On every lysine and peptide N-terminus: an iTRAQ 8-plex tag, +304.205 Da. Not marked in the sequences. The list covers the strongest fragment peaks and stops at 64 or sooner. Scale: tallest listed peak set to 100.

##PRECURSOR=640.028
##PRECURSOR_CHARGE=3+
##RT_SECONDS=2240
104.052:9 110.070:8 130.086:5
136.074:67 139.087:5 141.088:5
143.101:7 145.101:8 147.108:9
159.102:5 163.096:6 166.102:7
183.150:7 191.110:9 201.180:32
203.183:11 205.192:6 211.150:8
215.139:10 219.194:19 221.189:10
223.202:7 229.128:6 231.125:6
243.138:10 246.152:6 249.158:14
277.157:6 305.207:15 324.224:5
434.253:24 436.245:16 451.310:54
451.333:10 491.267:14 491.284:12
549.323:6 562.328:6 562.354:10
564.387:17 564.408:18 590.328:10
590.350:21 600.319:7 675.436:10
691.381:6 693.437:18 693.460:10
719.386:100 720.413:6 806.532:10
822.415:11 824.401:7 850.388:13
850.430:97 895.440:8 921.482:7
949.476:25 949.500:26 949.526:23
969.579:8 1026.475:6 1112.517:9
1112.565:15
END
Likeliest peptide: EGVEMVYLELK (near certain, 99%)
Modified residues: only the fixed ones; Molecular formula: C73[13C]14H144N18[15N]2O25S; Theoretical neutral mass: 1917.0743 Da; Bonds covered: 10 of 10; Protein match: GTPase (TEU_10385, A0A097QW51); Precursor neutral mass: 1917.062 Da; Residues the ladder does not order: none
Peak labels: 451.310 -> y1, 564.408 -> y2, 693.437 -> y3, 806.532 -> y4, 969.579 -> y5, 434.253 -> b1, 491.284 -> b2, 590.350 -> b3, 719.386 -> b4, 850.430 -> b5, 949.500 -> b6, 1112.565 -> b7, 675.436 -> y3-H2O, 562.354 -> a3, 277.157 -> internal YL, 104.052 -> Imm-M, 136.074 -> Imm-Y

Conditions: Taxonomy: Thermococcus eurythermalis. The sample: strain: A501; material: cells; medium: Thermococcales rich medium; genome: CP008887-CP008888. Enzyme: trypsin. The instrument was TripleTOF 5600.